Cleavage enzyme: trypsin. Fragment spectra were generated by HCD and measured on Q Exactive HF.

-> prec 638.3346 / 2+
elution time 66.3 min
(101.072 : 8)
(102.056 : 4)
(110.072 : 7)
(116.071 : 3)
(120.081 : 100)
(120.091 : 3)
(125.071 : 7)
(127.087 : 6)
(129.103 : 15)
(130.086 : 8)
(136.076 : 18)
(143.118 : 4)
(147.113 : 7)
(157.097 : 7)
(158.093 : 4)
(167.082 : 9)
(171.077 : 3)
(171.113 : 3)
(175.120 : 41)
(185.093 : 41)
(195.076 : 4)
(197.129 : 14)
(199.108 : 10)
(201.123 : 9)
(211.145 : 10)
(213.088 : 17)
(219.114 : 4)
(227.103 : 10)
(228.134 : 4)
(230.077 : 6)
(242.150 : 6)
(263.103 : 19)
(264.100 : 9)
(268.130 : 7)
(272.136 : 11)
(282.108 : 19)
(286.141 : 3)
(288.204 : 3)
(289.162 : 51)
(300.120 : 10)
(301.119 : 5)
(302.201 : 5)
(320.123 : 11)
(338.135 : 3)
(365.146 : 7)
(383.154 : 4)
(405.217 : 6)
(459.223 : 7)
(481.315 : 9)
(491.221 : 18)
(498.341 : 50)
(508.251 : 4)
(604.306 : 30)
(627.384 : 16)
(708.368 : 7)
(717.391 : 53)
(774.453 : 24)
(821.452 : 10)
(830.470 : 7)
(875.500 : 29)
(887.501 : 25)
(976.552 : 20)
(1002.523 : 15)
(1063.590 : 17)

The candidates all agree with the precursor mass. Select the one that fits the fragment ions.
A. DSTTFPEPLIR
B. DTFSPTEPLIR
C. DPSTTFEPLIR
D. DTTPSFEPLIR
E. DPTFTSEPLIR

DPSTTFEPLIR, labeled C. Matching the b and y ions to the spectrum gives 4 for A, 4 for B, 10 for C, 5 for D and 6 for E.

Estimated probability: 99%
Fragment matches: {"imm. E": 102.056, "imm. F": 120.081, "y1-NH3": 158.093, "y1": 175.120, "a2": 185.093, "b2-H2O": 195.076, "EP-CO internal": 199.108, "PL internal": 211.145, "b2": 213.088, "EP internal": 227.103, "PST-H2O internal": 268.130, "b3-H2O": 282.108, "PST internal": 286.141, "y2": 288.204, "b3": 300.120, "b4-H2O": 383.154, "y4-NH3": 481.315, "y4": 498.341, "y5": 627.384, "y6": 774.453, "y7": 875.500, "y8": 976.552, "y9": 1063.590}
Apparently also in the isolation window: GAFDGIILSDNR, 2+, precursor 639.33. Ions: y2 289.162, y4 491.221, y5 604.306, y6 717.391, y7 830.470, y8 887.501, y9 1002.523